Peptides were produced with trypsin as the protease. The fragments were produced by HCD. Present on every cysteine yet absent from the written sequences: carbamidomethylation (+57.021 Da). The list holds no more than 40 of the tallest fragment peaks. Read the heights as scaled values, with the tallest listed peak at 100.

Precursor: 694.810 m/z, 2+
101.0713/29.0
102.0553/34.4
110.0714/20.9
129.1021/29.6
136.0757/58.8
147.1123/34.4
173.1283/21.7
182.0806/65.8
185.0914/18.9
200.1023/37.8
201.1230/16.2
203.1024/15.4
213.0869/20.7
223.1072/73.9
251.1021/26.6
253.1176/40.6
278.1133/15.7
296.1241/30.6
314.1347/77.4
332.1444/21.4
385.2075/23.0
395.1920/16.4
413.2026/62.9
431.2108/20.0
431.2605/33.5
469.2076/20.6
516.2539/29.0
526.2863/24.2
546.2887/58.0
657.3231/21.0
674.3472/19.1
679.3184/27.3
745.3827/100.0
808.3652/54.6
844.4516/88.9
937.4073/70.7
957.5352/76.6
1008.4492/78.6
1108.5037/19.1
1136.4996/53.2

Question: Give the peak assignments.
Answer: 182.0806: y1 +Y | 253.1176: y2 +A | 516.2539: b4 | 679.3184: b5 +Y | 808.3652: b6 +E | 937.4073: b7 +E | 469.2076: b7(2+) | 1008.4492: b8 +A | 1136.4996: b9 +Q | 1108.5037: a9 | 101.0713: imm(Q) | 102.0553: imm(E) | 136.0757: imm(Y)

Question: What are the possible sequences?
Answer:
  RMVEYEEAQAY (confidence 0.99)

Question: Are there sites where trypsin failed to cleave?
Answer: 1 missed, following R1.

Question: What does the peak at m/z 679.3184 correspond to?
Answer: Identity of m/z 679.3184: b5 - the first 5 residues (RMVEY), charge 1+.

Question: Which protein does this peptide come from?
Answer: Ras-related protein Rab-5B (RAB5B, P61020), residues 141 to 151.

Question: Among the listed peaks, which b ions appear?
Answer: b4, b5, b6, b7, b8 and b9.